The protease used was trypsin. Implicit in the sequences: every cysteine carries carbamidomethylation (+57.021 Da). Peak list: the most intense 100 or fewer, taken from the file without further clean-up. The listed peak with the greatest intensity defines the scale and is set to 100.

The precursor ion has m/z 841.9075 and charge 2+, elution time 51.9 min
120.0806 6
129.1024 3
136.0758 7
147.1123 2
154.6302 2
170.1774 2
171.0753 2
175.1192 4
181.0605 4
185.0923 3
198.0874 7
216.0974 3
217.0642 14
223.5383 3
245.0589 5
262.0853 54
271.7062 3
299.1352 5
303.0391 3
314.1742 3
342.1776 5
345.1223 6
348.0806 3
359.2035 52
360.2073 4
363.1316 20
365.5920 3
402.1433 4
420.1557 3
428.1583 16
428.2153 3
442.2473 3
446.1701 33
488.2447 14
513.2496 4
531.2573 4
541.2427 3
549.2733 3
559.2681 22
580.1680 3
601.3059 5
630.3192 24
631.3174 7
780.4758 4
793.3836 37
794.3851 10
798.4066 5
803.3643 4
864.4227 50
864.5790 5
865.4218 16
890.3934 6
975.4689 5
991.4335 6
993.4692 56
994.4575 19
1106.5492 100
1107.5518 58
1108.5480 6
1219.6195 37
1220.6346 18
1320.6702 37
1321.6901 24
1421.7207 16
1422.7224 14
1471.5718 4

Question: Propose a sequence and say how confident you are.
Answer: M(+15.99)NTTILEAYAAEPSR
Reliability: 0.99

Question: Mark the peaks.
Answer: Y immonium (136.0758); y1 (175.1192); internal PS (185.0923); b2-CH4SO (198.0874); internal NT (216.0974); b2-NH3 (245.0589); b2 (262.0853); b3-CH4SO (299.1352); y3-NH3 (342.1776); b3-H2O (345.1223); y3 (359.2035); y3 iso1 (360.2073); b3 (363.1316); b4-H2O (446.1701); y4 (488.2447); y11-H2O 2+ (601.3059); y6 (630.3192); y6 iso1 (631.3174); y7 (793.3836); y7 iso1 (794.3851); y8 (864.4227); y8 iso1 (865.4218); y9-H2O (975.4689); y9 (993.4692); y10 (1106.5492); y10 iso1 (1107.5518); y10 iso2 (1108.5480); y11 (1219.6195); y12 (1320.6702); y13 (1421.7207); y13 iso1 (1422.7224)

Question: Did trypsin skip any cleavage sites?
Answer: The peptide contains none.

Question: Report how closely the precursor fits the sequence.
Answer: A theoretical m/z of 841.9063 puts the error at +1.4 ppm.

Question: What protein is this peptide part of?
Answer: Acetone carboxylase subunit beta (BB406_06760, A0AAE5P038, Helicobacter pylori), residues 223 to 237; number of other genes with the same peptide: 33.